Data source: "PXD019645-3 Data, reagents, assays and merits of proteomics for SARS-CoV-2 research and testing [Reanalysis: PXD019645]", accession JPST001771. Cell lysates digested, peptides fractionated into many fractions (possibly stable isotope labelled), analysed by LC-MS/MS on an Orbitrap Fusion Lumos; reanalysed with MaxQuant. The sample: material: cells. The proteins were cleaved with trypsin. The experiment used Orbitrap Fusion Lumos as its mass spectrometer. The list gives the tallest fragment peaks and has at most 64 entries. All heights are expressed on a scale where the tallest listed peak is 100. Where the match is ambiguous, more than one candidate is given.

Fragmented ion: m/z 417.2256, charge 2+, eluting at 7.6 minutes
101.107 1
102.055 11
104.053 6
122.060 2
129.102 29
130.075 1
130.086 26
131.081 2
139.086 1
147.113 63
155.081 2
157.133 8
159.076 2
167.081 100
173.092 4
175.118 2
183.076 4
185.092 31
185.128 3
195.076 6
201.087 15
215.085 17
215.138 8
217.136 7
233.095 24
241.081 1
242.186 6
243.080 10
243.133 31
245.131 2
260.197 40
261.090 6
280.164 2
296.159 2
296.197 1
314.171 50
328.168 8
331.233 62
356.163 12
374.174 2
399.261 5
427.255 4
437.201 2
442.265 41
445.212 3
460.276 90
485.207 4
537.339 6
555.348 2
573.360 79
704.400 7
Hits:
1. EMIEALK - 70%
2. EMLEALK - 25%
I/L variants: identical fragment masses.
Peak assignments, assuming the first:
y4 460.276
y5 573.360
y1 147.113
y3 331.233
IEA internal 314.171
y4-H2O 442.265
y2 260.197
IE internal 243.133
y1-H2O 129.102
y1-NH3 130.086
a2 233.095
EA internal 201.087
b3-H2O 356.163
a1 102.055
b2-H2O 243.080
AL-CO internal 157.133
IE-CO internal 215.138
y6 704.400
MI-CO internal 217.136
imm M 104.053
b2 261.090
y2-H2O 242.186
b4-H2O 485.207
EA-H2O internal 183.076
EA-CO internal 173.092
IEAL internal 427.255
AL internal 185.128
MIEA internal 445.212
MI internal 245.131
b3 374.174
IEA-H2O internal 296.159
y5-H2O 555.348
imm K 101.107